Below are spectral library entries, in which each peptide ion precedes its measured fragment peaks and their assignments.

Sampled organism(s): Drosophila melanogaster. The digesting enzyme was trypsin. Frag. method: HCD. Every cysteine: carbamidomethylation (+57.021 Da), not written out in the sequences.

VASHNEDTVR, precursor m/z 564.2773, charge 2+
• 110.072=273 Imm-H
• 115.736=41
• 129.103=48
• 130.088=41
• 143.119=206 a2+
• 153.665=39
• 165.839=37
• 168.378=40
• 169.419=39
• 170.916=40
• 171.114=179 b2+
• 175.120=202 y1+
• 187.717=39
• 197.105=81 int. SH-CO
• 207.088=55 int. SH-H2O
• 209.981=53
• 209.987=89
• 209.999=999
• 221.292=40
• 225.099=214 int. SH
• 249.100=87
• 273.460=40
• 303.387=107
• 303.408=221
• 349.197=45
• 367.210=95
• 375.237=254 y3+
• 378.243=45
• 388.332=38
• 435.710=211 y7++
• 479.224=137 y8++
• 490.263=83 y4+
• 502.980=45
• 514.744=77 y9++
• 530.051=45
• 619.307=184 y5+
• 664.797=46
• 716.327=78 y6-NH3+
• 733.351=761 y6+
• 753.316=64 b7+
• 870.411=173 y7+
• 957.347=47
• 957.443=269 y8+
Assignment confidence: 99%

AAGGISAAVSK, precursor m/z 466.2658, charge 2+
• 101.072=105
• 102.056=149
• 110.072=238
• 115.087=999 a2+
• 120.081=145
• 129.066=75
• 129.103=314 y1-H2O+
• 130.087=102 y1-NH3+
• 131.118=232
• 143.082=601 b2+
• 143.118=103
• 147.113=168 y1+
• 157.061=77
• 158.093=73
• 171.077=73
• 175.120=643
• 181.061=85
• 186.088=97 int. AGG
• 199.072=153
• 199.181=112
• 200.104=67 b3+
• 209.539=629
• 210.026=65
• 212.104=73 int. SAA-H2O
• 216.099=311
• 221.129=95
• 225.124=110
• 226.083=141
• 228.135=65 int. GGI
• 230.114=113 int. SAA
• 234.146=273 y2+
• 242.151=185 int. AAV
• 244.094=123
• 257.126=261 b4+
• 271.177=161
• 271.646=218
• 288.204=355
• 301.188=75
• 303.403=192
• 325.067=107
• 326.146=76
• 333.214=171 y3+
• 342.215=160
• 387.273=138
• 404.252=98 y4+
• 405.226=120
• 439.231=70 b6-H2O+
• 457.242=132 b6+
• 474.269=240
• 475.293=155 y5+
• 484.289=69
• 501.314=190
• 542.284=162
• 562.322=906 y6+
• 572.354=485
• 589.295=176
• 675.408=141 y7+
• 687.381=647
• 690.345=652
• 732.429=166 y8+
• 789.449=895 y9+
• 801.376=90
• 816.423=75
• 826.409=343
Assignment confidence: 99%